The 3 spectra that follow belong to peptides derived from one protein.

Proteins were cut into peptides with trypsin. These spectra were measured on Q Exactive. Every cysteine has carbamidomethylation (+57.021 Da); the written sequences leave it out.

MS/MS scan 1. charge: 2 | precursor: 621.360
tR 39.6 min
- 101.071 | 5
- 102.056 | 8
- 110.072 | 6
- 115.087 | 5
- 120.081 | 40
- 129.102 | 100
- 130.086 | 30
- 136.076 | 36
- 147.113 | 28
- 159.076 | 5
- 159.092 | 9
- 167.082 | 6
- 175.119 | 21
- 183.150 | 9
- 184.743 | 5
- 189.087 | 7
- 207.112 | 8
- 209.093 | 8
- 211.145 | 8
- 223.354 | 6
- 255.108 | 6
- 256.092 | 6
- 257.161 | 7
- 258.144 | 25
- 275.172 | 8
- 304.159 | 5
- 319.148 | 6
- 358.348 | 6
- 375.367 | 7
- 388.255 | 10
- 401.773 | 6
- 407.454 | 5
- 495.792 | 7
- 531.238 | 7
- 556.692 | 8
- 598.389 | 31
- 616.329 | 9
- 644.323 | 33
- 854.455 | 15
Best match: KDGTEIPILQK
Estimated confidence: 99%
Other candidates: -
Fragment ions:
147.113	y1 +K
275.172	y2 +Q
388.255	y3 +L
598.389	y5 +PI
531.238	b5
644.323	b6 +I
854.455	b8 +PI
129.102	y1-H2O
130.086	y1-NH3
257.161	y2-H2O
258.144	y2-NH3
616.329	a6
101.071	Q immonium
102.056	E immonium

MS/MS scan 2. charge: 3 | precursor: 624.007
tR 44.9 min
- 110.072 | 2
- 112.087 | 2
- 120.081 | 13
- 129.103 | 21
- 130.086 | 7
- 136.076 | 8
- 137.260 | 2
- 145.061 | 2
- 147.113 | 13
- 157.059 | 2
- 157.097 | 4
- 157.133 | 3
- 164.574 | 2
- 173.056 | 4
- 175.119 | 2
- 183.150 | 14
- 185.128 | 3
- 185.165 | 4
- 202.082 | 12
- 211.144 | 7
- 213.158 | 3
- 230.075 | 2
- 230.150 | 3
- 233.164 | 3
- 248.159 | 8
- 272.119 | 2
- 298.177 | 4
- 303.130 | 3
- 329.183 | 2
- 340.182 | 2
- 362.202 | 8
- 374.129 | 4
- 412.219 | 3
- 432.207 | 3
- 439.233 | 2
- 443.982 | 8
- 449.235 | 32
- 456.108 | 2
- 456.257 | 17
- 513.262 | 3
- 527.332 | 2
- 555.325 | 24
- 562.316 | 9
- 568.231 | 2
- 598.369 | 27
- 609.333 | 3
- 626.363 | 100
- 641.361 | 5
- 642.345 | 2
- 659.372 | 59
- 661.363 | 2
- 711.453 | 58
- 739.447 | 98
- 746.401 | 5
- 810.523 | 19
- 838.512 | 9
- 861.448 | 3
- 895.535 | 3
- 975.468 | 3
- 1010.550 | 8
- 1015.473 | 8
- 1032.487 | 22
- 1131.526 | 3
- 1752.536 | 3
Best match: RLGEVALVGDNSPISNTK
Estimated confidence: 99%
Other candidates: -
Fragment ions:
147.113	y1 +K
248.159	y2 +T
362.202	y3 +N
449.235	y4 +S
562.316	y5 +I
659.372	y6 +P
746.401	y7 +S
975.468	y9 +DN
1032.487	y10 +G
456.257	b4
555.325	b5 +V
626.363	b6 +A
739.447	b7 +L
838.512	b8 +V
895.535	b9 +G
1010.550	b10 +D
129.103	y1-H2O
130.086	y1-NH3
230.150	y2-H2O
432.207	y4-NH3
641.361	y6-H2O
642.345	y6-NH3
1015.473	y10-NH3
439.233	b4-NH3
609.333	b6-NH3
527.332	a5
598.369	a6
711.453	a7
810.523	a8
145.061	int. GD-CO
157.097	int. VG
157.133	int. AL-CO
173.056	int. GD
183.150	int. PI-CO
185.128	int. AL
185.165	int. LV-CO
202.082	int. NS
211.144	int. PI
213.158	int. LV
230.075	int. DN
298.177	int. SPI
303.130	int. SNT
374.129	int. GDNS
412.219	int. NSPI
513.262	int. PISNT
112.087	R-NH3 immonium

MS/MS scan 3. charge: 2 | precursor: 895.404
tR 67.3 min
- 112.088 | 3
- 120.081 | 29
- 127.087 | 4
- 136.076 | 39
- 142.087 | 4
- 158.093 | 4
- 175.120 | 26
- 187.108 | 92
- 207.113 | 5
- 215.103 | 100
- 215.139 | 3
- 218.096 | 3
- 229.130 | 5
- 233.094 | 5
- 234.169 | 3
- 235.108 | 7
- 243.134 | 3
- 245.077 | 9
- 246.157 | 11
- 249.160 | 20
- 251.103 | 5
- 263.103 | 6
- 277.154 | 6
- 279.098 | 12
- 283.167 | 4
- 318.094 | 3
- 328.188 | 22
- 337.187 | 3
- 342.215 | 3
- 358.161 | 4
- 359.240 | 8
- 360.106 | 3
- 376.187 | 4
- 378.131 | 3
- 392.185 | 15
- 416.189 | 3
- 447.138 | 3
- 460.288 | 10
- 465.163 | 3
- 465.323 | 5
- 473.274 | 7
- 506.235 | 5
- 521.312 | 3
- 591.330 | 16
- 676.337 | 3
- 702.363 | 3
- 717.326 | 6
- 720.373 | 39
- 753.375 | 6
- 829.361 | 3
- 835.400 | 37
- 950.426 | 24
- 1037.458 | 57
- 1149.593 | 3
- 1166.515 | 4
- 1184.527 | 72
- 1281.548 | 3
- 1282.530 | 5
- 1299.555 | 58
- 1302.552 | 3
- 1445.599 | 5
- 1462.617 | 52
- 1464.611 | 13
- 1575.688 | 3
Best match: DVIYDFSDDEMTLAR
Estimated confidence: 99%
Other candidates: -
Fragment ions:
175.120	y1 +R
246.157	y2 +A
359.240	y3 +L
460.288	y4 +T
591.330	y5 +M
720.373	y6 +E
835.400	y7 +D
950.426	y8 +D
1037.458	y9 +S
1184.527	y10 +F
1299.555	y11 +D
1462.617	y12 +Y
215.103	b2 +DV
328.188	b3 +I
158.093	y1-NH3
229.130	y2-NH3
342.215	y3-NH3
702.363	y6-H2O
1166.515	y10-H2O
1281.548	y11-H2O
1282.530	y11-NH3
1445.599	y12-NH3
187.108	a2
207.113	int. FS-CO
215.139	int. TL
233.094	int. MT
235.108	int. FS
245.077	int. DE
249.160	int. IY-CO
251.103	int. YD-CO
263.103	int. DF
277.154	int. IY
279.098	int. YD
318.094	int. SDD
360.106	int. DDE
392.185	int. IYD
447.138	int. SDDE
465.163	int. DFSD
112.088	R-NH3 immonium
120.081	F immonium
136.076	Y immonium

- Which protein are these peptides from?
  Aminopeptidase (FUT82_05880, A0A0B7GV72, Treponema phagedenis).

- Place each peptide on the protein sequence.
  DVIYDFSDDEMTLAR (52-66), RLGEVALVGDNSPISNTK (311-328), KDGTEIPILQK (393-403).

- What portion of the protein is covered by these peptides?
  11% (44 of 408 residues).